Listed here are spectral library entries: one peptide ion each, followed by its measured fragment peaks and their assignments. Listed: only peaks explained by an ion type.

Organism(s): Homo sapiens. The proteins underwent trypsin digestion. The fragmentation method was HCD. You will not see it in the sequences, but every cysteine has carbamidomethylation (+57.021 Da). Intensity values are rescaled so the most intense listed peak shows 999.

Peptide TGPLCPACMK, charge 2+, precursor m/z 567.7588
129.102 = 412 <y1-H2O>,
147.113 = 151 <y1>,
155.081 = 135 <GP internal>,
159.076 = 160 <b2>,
183.149 = 421 <PL-CO internal>,
211.144 = 177 <PL internal>,
256.129 = 190 <b3>,
268.165 = 57 <GPL internal>,
329.128 = 185 <CPA internal>,
371.175 = 136 <PLC internal>,
438.184 = 173 <y3>,
460.168 = 54 <PACM internal>,
488.724 = 320 <y8++>,
489.158 = 47 <CPAC internal>,
509.221 = 80 <y4>,
517.234 = 51 <y9++>,
606.274 = 999 <y5>,
749.278 = 115 <y6-NH3>,
766.304 = 781 <y6>,
879.388 = 319 <y7>,
976.440 = 115 <y8>
Posterior probability: 0.99

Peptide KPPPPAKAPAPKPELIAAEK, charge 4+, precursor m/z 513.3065
129.102 = 999 <y1-H2O>,
141.102 = 125 <PA-CO internal>,
147.113 = 184 <y1>,
169.097 = 144 <PA internal>,
195.112 = 119 <PP internal>,
208.144 = 56 <b2-H2O>,
226.155 = 397 <b2>,
227.103 = 45 <PE internal>,
258.144 = 48 <y2-H2O>,
276.154 = 37 <y2>,
297.192 = 55 <PAK internal>,
340.186 = 40 <PEL internal>,
347.192 = 49 <y3>,
363.203 = 39 <PPPA internal>,
394.244 = 141 <b8++>,
418.230 = 92 <y4>,
421.915 = 155 <y12+++>,
435.750 = 150 <y8++>,
478.290 = 83 <b10++>,
491.299 = 86 <PPPAK internal>,
544.323 = 125 <y16+++>,
548.323 = 227 <y10++>,
576.673 = 209 <y17+++>,
588.350 = 151 <b6>,
609.024 = 202 <y18+++>,
632.369 = 323 <y12++>,
641.375 = 168 <y19+++>,
667.886 = 103 <y13++>,
716.447 = 39 <b7>,
773.439 = 53 <y7>,
815.979 = 85 <y16++>,
864.506 = 145 <y17++>,
870.493 = 484 <y8>,
955.571 = 37 <b10>,
1095.639 = 115 <y10>,
1263.730 = 44 <y12>
Posterior probability: 0.99